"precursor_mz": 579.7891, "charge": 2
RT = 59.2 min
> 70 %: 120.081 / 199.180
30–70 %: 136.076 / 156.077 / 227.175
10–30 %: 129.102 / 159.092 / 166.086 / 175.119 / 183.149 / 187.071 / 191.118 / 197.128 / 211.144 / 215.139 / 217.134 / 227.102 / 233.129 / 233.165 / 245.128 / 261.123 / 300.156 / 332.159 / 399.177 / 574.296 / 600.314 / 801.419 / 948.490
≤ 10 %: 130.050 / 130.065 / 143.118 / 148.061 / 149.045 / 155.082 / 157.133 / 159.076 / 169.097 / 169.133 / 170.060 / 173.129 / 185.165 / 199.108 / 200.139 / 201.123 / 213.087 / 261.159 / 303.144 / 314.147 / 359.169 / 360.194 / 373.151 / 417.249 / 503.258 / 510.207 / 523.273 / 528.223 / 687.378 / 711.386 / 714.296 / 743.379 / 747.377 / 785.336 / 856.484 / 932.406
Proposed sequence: LLFAWEGWH
Match confidence: almost certain
Next best: -
Modified residues: none; Calculated mass: 1157.5658 Da; Backbone bonds with an ion: 6 of 8; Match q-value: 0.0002; Organism: Mus musculus; Precursor neutral mass: 1157.564 Da; Termini: one end was not made by the enzyme; Stretches of unproven order: G7-W8
Explained peaks:
mz,ion
120.081,imm(F)
156.077,y1+
159.092,imm(W)
199.180,a2+
227.175,b2+
373.151,int WEG
399.177,y3+
510.207,y4-H2O+
528.223,y4+
714.296,y5+
785.336,y6+
932.406,y7+

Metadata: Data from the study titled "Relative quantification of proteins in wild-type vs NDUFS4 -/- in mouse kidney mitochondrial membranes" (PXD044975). The biological material was derived from Mus musculus. Protease used: trypsin. Peptides were fragmented with HCD and the spectra were recorded on Q Exactive HF.